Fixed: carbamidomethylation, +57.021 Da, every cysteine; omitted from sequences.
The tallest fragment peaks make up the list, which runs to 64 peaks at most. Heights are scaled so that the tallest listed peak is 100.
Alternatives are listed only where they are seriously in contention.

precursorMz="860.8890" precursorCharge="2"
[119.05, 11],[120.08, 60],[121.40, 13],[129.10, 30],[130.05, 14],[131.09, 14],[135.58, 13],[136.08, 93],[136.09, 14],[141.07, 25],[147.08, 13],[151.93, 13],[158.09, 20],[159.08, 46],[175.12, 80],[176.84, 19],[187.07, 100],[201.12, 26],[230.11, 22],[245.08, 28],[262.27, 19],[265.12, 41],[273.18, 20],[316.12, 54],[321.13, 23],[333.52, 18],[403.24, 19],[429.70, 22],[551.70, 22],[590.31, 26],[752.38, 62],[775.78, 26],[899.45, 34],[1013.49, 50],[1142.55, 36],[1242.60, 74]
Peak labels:
| m/z | ion |
|---|---|
| 175.12 | y1 |
| 752.38 | y5 |
| 899.45 | y6 |
| 1013.49 | y7 |
| 1242.60 | y9 |
| 187.07 | b2 |
| 316.12 | b3 |
| 158.09 | y1-NH3 |
| 159.08 | a2 |
| 230.11 | internal-TQ |
| 245.08 | internal-DE |
| 265.12 | internal-YT |
| 120.08 | imm F |
| 136.08 | imm Y |
Peptide call: ADEYTQNFYWDLR (prob. 99%)
Mods: none; Molecular formula: C79H105N19O25; Calculated mass: 1719.7529 Da; Error: +6.1 ppm; Intensity explained: 64%; Backbone bonds with an ion: 7 of 12; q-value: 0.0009; Protein match: Cholesterol side-chain cleavage enzyme, mitochondrial (Cyp11a1, Q9QZ82); Observed mass: 1719.763 Da; Order not fixed by the main ion series: A1-D2, T5-Q6, Y9-L12

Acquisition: organism=Mus musculus. Enzymatic digestion was performed using trypsin. Run on Q Exactive, fragmented with HCD.